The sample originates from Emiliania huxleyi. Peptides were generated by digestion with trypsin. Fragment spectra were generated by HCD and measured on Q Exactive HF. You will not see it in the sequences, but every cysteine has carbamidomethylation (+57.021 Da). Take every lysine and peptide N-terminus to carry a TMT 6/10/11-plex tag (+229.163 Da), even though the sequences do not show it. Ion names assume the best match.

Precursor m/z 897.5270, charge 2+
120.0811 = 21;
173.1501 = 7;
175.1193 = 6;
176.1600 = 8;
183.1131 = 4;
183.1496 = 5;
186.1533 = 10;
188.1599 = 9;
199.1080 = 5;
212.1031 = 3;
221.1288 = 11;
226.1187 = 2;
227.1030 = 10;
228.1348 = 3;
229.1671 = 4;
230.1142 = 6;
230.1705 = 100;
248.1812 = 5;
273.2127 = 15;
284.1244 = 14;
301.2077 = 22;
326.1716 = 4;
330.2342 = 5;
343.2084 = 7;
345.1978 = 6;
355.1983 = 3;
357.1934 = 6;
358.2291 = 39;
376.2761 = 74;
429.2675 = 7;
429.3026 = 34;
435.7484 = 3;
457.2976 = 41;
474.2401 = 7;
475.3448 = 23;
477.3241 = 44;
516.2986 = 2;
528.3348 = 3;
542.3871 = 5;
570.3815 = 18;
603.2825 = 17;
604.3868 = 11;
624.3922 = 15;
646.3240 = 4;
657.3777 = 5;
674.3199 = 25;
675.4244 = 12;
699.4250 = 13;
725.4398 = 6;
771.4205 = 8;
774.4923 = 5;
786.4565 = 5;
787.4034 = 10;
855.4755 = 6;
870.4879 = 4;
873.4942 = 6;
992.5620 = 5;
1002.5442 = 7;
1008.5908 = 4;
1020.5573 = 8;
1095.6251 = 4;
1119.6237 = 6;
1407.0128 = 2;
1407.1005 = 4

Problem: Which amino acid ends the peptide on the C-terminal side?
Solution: It is lysine (K).

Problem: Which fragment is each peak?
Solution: 376.2761 y1, 475.3448 y2, 604.3868 y3, 675.4244 y4, 774.4923 y5, 1008.5908 y7, 1095.6251 y8, 301.2077 b1, 358.2291 b2, 457.2976 b3, 570.3815 b4, 699.4250 b5, 786.4565 b6, 873.4942 b7, 1020.5573 b8, 1119.6237 b9, 855.4755 b7-H2O, 1002.5442 b8-H2O, 273.2127 a1, 330.2342 a2, 429.3026 a3, 542.3871 a4, 992.5620 a8, 120.0811 immonium F, 230.1705 whole tag

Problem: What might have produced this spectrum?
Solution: AGVLESSFVAEVK
Estimated probability: 99%